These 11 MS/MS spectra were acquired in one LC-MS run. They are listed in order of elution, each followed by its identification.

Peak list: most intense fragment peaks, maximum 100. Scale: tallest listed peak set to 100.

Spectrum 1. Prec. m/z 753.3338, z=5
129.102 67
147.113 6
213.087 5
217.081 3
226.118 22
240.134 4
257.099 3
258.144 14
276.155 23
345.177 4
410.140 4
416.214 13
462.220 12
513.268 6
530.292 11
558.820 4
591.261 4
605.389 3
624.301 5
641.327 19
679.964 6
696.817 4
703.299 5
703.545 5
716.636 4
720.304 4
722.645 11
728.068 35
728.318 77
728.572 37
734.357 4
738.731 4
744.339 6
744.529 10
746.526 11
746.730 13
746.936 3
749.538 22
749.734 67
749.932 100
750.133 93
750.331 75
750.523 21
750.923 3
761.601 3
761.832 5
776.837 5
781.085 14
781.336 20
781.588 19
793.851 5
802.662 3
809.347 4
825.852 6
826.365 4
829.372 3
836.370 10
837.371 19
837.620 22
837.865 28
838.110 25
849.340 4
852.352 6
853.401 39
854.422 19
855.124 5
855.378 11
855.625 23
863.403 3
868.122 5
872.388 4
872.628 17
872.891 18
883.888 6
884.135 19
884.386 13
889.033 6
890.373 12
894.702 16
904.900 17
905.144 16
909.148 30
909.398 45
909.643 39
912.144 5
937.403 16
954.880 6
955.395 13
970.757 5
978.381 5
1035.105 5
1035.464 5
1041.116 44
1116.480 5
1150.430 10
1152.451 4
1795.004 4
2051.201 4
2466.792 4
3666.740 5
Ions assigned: 129.102 [y1-H2O]; 147.113 [y1]; 258.144 [y2-H2O]; 276.155 [y2]; 345.177 [b3]; 416.214 [b4]; 462.220 [y4]; 513.268 [b5]; 591.261 [y5]; 624.301 [b6-NH3]; 641.327 [b6]; 720.304 [y6]; 722.645 [y18^3]; 734.357 [b13^2]; 749.538 [prec-H2O^5]; 749.734 [prec-NH3^5]; 749.932 [prec-NH3^5 M+1]; 750.133 [prec-NH3^5 M+2]; 750.331 [prec-NH3^5 M+3]; 825.852 [y14^2]; 836.370 [b8-NH3]; 837.371 [b8-NH3 M+1]; 849.340 [y7]; 853.401 [b8]; 890.373 [y15^2]; 894.702 [y22^3]; 937.403 [y23^3]; 978.381 [y8]; 1041.116 [y26^3]; 1150.430 [y10]
Best candidate: KTDAPQPDVKEEEEEKEEEKDKGDEEEEGEEK with an M+1 precursor [90%]
Calculated monoisotopic mass: 3760.6447 Da
Protein's organism: Homo sapiens
Order taken from the database: K1-D3, P7-D8, E15-E17, E19-K22, G23-D24, G29-E30

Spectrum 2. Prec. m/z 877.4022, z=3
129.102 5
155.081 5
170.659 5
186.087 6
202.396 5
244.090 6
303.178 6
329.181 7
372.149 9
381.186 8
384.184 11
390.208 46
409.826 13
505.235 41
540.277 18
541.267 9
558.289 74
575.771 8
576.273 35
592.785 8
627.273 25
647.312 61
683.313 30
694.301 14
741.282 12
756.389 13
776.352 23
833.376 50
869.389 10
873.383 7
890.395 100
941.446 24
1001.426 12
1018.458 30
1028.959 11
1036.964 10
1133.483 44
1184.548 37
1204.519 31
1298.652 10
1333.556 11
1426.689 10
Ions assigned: 186.087 [int. GQ]; 303.178 [y2]; 372.149 [int. QGAD]; 390.208 [y3]; 505.235 [y4]; 540.277 [b5-H2O]; 541.267 [b5-NH3]; 558.289 [b5]; 576.273 [y5]; 592.785 [b12^2]; 647.312 [y6]; 756.389 [b7]; 776.352 [y7]; 833.376 [y8]; 890.395 [y9]; 1001.426 [y10-NH3]; 1018.458 [y10]; 1036.964 [y21^2]; 1133.483 [y11]; 1184.548 [b12]; 1204.519 [y12]; 1333.556 [y13]; 1426.689 [b14]
Best candidate: KEQTAPTGQGADIEADQGGEAADSQR [99%]
Calculated monoisotopic mass: 2629.1852 Da
Precursor error: -0.2 ppm
Protein's organism: Homo sapiens
Order taken from the database: K1-A5, P6-T7, G8-D12, Q25-R26

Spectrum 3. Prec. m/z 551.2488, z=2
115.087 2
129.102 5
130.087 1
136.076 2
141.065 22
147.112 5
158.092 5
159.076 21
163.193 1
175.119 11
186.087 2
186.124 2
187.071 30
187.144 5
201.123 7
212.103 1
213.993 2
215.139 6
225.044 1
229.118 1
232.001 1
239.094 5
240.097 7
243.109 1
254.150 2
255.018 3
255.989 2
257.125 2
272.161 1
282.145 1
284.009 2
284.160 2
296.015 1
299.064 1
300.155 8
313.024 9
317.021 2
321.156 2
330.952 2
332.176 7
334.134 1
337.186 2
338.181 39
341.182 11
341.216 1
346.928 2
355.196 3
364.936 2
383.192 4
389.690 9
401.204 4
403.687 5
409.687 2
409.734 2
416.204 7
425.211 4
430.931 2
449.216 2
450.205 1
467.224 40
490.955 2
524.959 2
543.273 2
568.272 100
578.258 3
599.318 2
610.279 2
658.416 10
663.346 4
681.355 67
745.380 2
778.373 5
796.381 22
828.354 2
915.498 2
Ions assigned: 136.076 [Imm-Y]; 158.092 [y1-NH3]; 175.119 [y1]; 187.144 [int. LT-CO]; 201.123 [int. DL-CO]; 215.139 [int. LT]; 229.118 [int. DL]; 321.156 [y2-NH3]; 332.176 [y5-H2O^2]; 338.181 [y2]; 341.182 [y5^2]; 389.690 [y6-H2O^2]; 449.216 [y3-H2O]; 467.224 [y3]; 568.272 [y4]; 663.346 [y5-H2O]; 681.355 [y5]; 778.373 [y6-H2O]; 796.381 [y6]
Best candidate: [Carbamyl]-N[Deamidated]FDLTEYR [85%]; alternatively [Carbamyl]-NFDLTEYR with an M+1 precursor [5%]
Calculated monoisotopic mass: 1100.4775 Da
Precursor error: +5.1 ppm
Protein's organism: Homo sapiens
Order taken from the database: N1-F2

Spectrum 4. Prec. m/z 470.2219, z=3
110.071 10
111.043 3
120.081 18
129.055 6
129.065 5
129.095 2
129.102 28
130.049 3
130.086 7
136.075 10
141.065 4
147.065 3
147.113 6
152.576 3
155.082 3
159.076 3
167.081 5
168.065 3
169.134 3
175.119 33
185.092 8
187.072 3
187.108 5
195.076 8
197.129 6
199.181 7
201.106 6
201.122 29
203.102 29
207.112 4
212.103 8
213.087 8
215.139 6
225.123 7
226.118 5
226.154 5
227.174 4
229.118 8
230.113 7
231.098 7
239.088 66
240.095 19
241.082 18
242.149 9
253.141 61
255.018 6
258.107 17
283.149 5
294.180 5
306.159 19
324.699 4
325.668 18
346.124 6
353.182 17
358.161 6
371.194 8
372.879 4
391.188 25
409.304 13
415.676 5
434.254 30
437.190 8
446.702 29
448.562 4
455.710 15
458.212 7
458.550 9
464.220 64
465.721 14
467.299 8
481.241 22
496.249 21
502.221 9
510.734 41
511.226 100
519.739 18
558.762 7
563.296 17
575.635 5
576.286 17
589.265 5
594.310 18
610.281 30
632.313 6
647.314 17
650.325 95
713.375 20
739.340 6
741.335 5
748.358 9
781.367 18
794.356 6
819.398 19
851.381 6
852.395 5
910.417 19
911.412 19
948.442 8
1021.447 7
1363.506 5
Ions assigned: 175.119 [y1]; 230.113 [a2]; 240.095 [b2-H2O]; 241.082 [b2-NH3]; 242.149 [int. LQ]; 258.107 [b2]; 306.159 [y2]; 325.668 [y5^2]; 353.182 [b3-H2O]; 371.194 [b3]; 391.188 [y6^2]; 434.254 [y3]; 446.702 [y7-H2O^2]; 455.710 [y7^2]; 464.220 [prec-H2O^3]; 481.241 [b4-H2O]; 510.734 [y8-H2O^2]; 511.226 [y8-NH3^2]; 519.739 [y8^2]; 563.296 [y4]; 576.286 [y9^2]; 610.281 [b5-H2O]; 632.313 [y5-H2O]; 650.325 [y5]; 781.367 [y6]; 910.417 [y7]; 911.412 [y7 M+1]; 1021.447 [y8-NH3]
Best candidate: QELQEMSEKMR [99%]
Calculated monoisotopic mass: 1407.6486 Da
Precursor error: -3.4 ppm
Protein's organism: Homo sapiens
Order taken from the database: Q1-E2

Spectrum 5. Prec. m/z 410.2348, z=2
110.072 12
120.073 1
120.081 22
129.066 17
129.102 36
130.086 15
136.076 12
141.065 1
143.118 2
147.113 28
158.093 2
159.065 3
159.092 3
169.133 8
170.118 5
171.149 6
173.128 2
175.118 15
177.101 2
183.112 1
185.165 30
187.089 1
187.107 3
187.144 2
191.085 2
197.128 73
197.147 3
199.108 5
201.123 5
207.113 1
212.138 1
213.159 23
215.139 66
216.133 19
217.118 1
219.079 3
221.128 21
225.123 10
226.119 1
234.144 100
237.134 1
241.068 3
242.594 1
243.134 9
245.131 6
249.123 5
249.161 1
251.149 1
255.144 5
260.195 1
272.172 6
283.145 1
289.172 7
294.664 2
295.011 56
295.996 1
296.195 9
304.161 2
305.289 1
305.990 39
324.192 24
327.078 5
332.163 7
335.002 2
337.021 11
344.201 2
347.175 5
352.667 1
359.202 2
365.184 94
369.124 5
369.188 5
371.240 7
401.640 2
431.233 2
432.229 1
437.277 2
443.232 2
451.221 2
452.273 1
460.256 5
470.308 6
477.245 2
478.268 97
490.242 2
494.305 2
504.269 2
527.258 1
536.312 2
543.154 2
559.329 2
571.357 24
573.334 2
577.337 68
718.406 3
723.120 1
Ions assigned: 129.102 [y1-H2O]; 130.086 [y1-NH3]; 147.113 [y1]; 185.165 [int. IV-CO]; 191.085 [int. MS-CO]; 213.159 [int. IV]; 215.139 [a2]; 216.133 [y2-H2O]; 217.118 [y2-NH3]; 219.079 [int. MS]; 225.123 [b2-H2O]; 234.144 [y2]; 243.134 [b2]; 245.131 [int. LM]; 289.172 [y5^2]; 324.192 [b3-H2O]; 332.163 [int. LMS]; 344.201 [int. VLM]; 347.175 [y3-H2O]; 365.184 [y3]; 431.233 [int. VLMS]; 437.277 [b4-H2O]; 460.256 [y4-H2O]; 478.268 [y4]; 559.329 [y5-H2O]; 577.337 [y5]
Best candidate: EIVLMSK [99%]
Calculated monoisotopic mass: 818.4572 Da
Precursor error: -2.6 ppm
Protein's organism: Homo sapiens
Order taken from the database: E1-I2

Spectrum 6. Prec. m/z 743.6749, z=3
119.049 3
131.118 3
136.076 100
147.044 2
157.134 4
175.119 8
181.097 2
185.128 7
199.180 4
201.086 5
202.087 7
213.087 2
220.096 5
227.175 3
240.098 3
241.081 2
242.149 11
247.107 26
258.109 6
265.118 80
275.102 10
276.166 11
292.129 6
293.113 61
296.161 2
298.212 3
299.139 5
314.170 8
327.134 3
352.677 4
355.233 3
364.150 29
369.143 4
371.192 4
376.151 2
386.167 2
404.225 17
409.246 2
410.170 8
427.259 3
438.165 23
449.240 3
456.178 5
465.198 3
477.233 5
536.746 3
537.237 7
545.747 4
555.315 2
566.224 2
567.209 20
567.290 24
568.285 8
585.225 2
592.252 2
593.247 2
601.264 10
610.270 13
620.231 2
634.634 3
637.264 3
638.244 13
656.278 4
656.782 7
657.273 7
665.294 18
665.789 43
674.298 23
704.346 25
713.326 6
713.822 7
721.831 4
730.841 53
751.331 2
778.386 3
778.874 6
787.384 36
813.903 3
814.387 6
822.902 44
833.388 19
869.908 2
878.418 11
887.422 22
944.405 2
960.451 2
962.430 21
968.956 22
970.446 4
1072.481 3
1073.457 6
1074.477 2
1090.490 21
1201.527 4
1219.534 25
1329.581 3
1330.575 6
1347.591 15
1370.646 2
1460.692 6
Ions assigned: 136.076 [Imm-Y]; 157.134 [int. AL-CO]; 175.119 [y1]; 185.128 [int. AL]; 199.180 [int. LL-CO]; 201.086 [int. Q[Deamidated]A]; 227.175 [int. LL]; 240.098 [int. QE-H2O]; 242.149 [int. LQ]; 258.109 [int. QE]; 265.118 [a2]; 275.102 [b2-H2O]; 276.166 [y2]; 292.129 [int. YQ]; 293.113 [b2]; 298.212 [int. ALL]; 299.139 [int. YY-CO]; 314.170 [int. Q[Deamidated]AL]; 327.134 [int. YY]; 352.677 [y5^2]; 355.233 [int. LLQ]; 364.150 [int. YQ[Deamidated]A]; 371.192 [int. LQE]; 386.167 [int. QEQ]; 404.225 [y3]; 438.165 [b3-H2O]; 456.178 [b3]; 477.233 [int. YQ[Deamidated]AL]; 536.746 [y8-H2O^2]; 537.237 [y8-NH3^2]; 545.747 [y8^2]; 567.209 [b4-H2O]; 567.290 [y4]; 601.264 [y9-H2O^2]; 610.270 [y9^2]; 638.244 [b5-H2O]; 665.294 [y10-H2O^2]; 665.789 [y10-NH3^2]; 674.298 [y10^2]; 704.346 [y5]; 721.831 [y11-H2O^2]; 730.841 [y11^2]; 751.331 [b6-H2O]; 778.874 [y12-NH3^2]; 787.384 [y12^2]; 813.903 [y13-H2O^2]; 814.387 [y13-NH3^2]; 822.902 [y13^2]; 833.388 [y6]; 878.418 [y14-H2O^2]; 887.422 [y14^2]; 962.430 [y7]; 968.956 [y15^2]; 1072.481 [y8-H2O]; 1073.457 [y8-NH3]; 1090.490 [y8]; 1201.527 [y9-H2O]; 1219.534 [y9]; 1329.581 [y10-H2O]; 1330.575 [y10-NH3]; 1347.591 [y10]
Best candidate: EYYQ[Deamidated]ALLQEQEEHYQTR [99%]
Calculated monoisotopic mass: 2228.0022 Da
Precursor error: +0.3 ppm
Protein's organism: Homo sapiens
Order taken from the database: E1-Y2

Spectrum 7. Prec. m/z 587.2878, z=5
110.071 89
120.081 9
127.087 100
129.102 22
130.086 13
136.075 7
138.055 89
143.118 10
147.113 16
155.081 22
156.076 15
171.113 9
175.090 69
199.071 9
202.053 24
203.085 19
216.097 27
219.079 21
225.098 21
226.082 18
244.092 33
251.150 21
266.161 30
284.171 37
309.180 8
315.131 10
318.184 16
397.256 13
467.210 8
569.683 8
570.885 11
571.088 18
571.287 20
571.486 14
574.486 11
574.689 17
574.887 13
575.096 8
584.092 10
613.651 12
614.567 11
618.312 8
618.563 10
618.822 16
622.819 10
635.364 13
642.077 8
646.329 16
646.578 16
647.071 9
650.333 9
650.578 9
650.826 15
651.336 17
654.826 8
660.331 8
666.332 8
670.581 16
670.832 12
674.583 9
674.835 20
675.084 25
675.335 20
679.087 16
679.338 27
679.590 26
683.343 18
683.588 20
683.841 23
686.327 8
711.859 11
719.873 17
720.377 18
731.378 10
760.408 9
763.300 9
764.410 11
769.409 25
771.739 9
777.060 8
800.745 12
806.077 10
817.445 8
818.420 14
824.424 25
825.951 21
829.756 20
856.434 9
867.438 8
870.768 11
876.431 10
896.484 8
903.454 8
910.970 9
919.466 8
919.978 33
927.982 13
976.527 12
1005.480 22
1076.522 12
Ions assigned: 110.071 [Imm-H]; 120.081 [Imm-F]; 129.102 [y1-H2O]; 130.086 [y1-NH3]; 147.113 [y1]; 155.081 [b2-CH4SO]; 219.079 [b2]; 266.161 [y2-H2O]; 284.171 [y2]; 309.180 [y5-H2O^2]; 315.131 [int. NEA]; 318.184 [y5^2]; 397.256 [y3]; 574.486 [prec-CH4SO^5]; 574.689 [prec-CH4SO^5 M+1]; 574.887 [prec-CH4SO^5 M+2]; 613.651 [y15^3]; 635.364 [y5]; 719.873 [y11^2]; 720.377 [y11^2 M+1]; 760.408 [y12-H2O^2]; 764.410 [y6]; 769.409 [y12^2]; 771.739 [y19^3]; 800.745 [y20^3]; 817.445 [y13-NH3^2]; 824.424 [y21^3]; 825.951 [y13^2]; 867.438 [y22^3]; 910.970 [y15-H2O^2]; 919.978 [y15^2]; 976.527 [y16^2]
Best candidate: AM[Oxidation]NEASHSHLGMLVFREEIETHLHK [95%]
Calculated monoisotopic mass: 2931.4120 Da
Precursor error: -3.2 ppm
Protein's organism: Homo sapiens
Order taken from the database: A1-M2, H7-H9, G11-M12, F15-I19, T21-H22

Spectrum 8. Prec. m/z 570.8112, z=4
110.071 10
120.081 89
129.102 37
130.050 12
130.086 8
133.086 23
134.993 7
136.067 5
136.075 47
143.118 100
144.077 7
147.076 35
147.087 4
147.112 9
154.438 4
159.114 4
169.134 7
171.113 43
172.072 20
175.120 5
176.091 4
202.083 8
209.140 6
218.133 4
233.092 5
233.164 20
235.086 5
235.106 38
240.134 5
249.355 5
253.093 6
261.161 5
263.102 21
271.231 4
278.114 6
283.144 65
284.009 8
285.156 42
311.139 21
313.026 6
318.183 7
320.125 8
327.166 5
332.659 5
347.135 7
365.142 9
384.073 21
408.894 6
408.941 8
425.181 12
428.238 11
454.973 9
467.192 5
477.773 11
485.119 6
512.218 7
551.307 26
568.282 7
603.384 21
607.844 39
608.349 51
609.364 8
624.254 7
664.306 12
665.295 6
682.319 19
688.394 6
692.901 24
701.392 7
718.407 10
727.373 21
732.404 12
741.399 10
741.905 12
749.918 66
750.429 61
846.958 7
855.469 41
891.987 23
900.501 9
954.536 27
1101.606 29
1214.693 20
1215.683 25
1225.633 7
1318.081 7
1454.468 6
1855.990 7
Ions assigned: 110.071 [Imm-H]; 120.081 [Imm-F]; 129.102 [y1-H2O]; 130.086 [y1-NH3]; 136.075 [Imm-Y]; 143.118 [a2]; 144.077 [int. NG-CO]; 147.112 [y1]; 171.113 [b2]; 172.072 [int. NG]; 202.083 [int. NS]; 233.164 [int. IF-CO]; 253.093 [int. HD]; 261.161 [int. IF]; 278.114 [int. YN]; 283.144 [int. FY-CO]; 285.156 [int. NGI]; 311.139 [int. FY]; 318.183 [b3]; 425.181 [int. FYN]; 428.238 [y7^2]; 477.773 [y8^2]; 551.307 [y9^2]; 603.384 [y5]; 607.844 [y10^2]; 608.349 [y10^2 M+1]; 664.306 [b6-H2O]; 665.295 [b6-NH3]; 682.319 [b6]; 692.901 [y12^2]; 701.392 [y6-NH3]; 718.407 [y6]; 749.918 [y13^2]; 855.469 [y7]; 954.536 [y8]; 1101.606 [y9]; 1214.693 [y10]
Best candidate: AVFYNSVNGIIFVHDLTNKK with an M+1 precursor [90%]
Calculated monoisotopic mass: 2278.2110 Da
Protein's organism: Homo sapiens
Order taken from the database: A1-V2, Y4-S6, G9-I10, L16-K19

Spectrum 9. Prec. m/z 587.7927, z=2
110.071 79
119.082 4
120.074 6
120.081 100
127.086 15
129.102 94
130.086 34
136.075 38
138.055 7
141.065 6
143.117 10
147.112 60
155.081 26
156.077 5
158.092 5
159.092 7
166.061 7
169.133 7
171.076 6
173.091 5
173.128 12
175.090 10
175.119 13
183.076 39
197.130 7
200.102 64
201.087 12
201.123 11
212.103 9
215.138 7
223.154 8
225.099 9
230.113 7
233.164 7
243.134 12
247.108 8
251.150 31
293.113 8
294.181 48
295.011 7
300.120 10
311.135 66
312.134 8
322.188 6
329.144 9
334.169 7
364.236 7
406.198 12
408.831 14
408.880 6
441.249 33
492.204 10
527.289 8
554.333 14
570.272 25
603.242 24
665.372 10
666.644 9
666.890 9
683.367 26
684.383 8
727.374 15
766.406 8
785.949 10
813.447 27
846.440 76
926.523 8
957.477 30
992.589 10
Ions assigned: 120.081 [Imm-F]; 129.102 [y1-H2O]; 130.086 [y1-NH3]; 136.075 [Imm-Y]; 147.112 [y1]; 173.091 [a2]; 183.076 [b2-H2O]; 201.087 [b2]; 212.103 [int. TQ-H2O]; 215.138 [int. EL-CO]; 230.113 [int. TQ]; 243.134 [int. EL]; 293.113 [int. YE]; 294.181 [y2]; 311.135 [b3-H2O]; 329.144 [b3]; 406.198 [int. YEL]; 441.249 [y3]; 492.204 [b4]; 554.333 [y4]; 603.242 [b5-H2O]; 665.372 [y5-H2O]; 683.367 [y5]; 846.440 [y6]; 957.477 [y7-NH3]
Best candidate: [Acetyl]-GTQYELFFK [99%]
Calculated monoisotopic mass: 1173.5706 Da
Precursor error: +0.2 ppm
Protein's organism: Homo sapiens
Order taken from the database: G1-T2

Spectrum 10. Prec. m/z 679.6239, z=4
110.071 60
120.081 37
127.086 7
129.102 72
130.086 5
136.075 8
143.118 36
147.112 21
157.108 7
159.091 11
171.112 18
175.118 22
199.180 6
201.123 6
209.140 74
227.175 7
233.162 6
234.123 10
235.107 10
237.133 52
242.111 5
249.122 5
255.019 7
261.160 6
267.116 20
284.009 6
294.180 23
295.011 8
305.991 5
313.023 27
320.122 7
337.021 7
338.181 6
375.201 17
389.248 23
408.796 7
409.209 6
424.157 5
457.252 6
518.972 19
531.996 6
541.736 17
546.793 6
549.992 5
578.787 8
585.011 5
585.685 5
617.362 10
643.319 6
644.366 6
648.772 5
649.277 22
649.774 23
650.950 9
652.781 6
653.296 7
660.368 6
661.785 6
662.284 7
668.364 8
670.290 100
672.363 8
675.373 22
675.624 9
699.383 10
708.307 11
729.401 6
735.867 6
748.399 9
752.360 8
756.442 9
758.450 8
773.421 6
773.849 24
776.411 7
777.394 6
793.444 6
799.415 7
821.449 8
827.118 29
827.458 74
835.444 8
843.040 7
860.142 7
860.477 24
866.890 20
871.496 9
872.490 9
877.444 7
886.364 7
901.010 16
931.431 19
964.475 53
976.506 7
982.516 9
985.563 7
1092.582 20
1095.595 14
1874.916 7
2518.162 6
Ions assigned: 110.071 [Imm-H]; 120.081 [Imm-F]; 157.108 [y1-H2O]; 175.118 [y1]; 209.140 [a2]; 237.133 [b2]; 338.181 [b3]; 389.248 [y3]; 546.793 [y9^2]; 617.362 [y5]; 660.368 [y11^2]; 675.373 [prec-NH3^4]; 675.624 [prec-NH3^4 M+1]; 748.399 [y6]; 773.421 [y13-H2O^2]; 776.411 [b20^3]; 793.444 [y20^3]; 827.118 [y21^3]; 827.458 [y21^3 M+1]; 860.142 [y22^3]; 877.444 [y7]; 964.475 [y8]; 1092.582 [y9]
Best candidate: HVTLFRPFGPLMKVKSEMIDITR [99%]
Calculated monoisotopic mass: 2714.4764 Da
Precursor error: -3.7 ppm
Protein's organism: Homo sapiens
Order taken from the database: L4-M12, K13-V14, I19-D20, I21-T22

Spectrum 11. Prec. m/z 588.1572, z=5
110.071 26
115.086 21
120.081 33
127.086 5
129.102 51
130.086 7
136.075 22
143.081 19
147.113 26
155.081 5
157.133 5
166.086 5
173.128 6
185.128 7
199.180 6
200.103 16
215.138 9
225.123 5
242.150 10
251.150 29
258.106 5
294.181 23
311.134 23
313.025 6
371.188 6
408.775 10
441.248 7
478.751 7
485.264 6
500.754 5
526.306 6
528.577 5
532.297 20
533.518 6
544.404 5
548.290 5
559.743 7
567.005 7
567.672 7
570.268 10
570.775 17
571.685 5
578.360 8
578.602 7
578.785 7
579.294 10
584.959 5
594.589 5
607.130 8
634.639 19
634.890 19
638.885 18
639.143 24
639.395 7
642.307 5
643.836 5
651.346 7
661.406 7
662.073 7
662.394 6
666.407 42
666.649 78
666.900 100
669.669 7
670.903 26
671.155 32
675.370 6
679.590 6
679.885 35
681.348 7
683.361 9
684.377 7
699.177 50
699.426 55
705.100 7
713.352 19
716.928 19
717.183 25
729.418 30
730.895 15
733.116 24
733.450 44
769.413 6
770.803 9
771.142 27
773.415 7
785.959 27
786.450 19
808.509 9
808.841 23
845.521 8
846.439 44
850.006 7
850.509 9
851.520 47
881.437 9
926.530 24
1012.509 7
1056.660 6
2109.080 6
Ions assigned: 110.071 [Imm-H]; 115.086 [a2]; 136.075 [Imm-Y]; 143.081 [b2]; 567.005 [y14^3]; 661.406 [y17^3]; 679.885 [y11^2]; 729.418 [y12^2]; 733.116 [y19^3]; 733.450 [y19^3 M+1]; 770.803 [y20^3]; 771.142 [y20^3 M+1]; 785.959 [y13^2]; 808.509 [y21^3]; 808.841 [y21^3 M+1]; 850.006 [y14^2]; 850.509 [y14^2 M+1]; 851.520 [y22^3]
Best candidate: AALQELLSKGLIKLVSKHRAQVIYTR with an M+1 precursor [90%]
Calculated monoisotopic mass: 2934.7495 Da
Protein's organism: Homo sapiens
Order taken from the database: L3-Q4, S8-K9, G10-I12, S16-R26

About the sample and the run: The sample is from Homo sapiens. Protease for the digest: trypsin. Tandem mass spectra were obtained by HCD.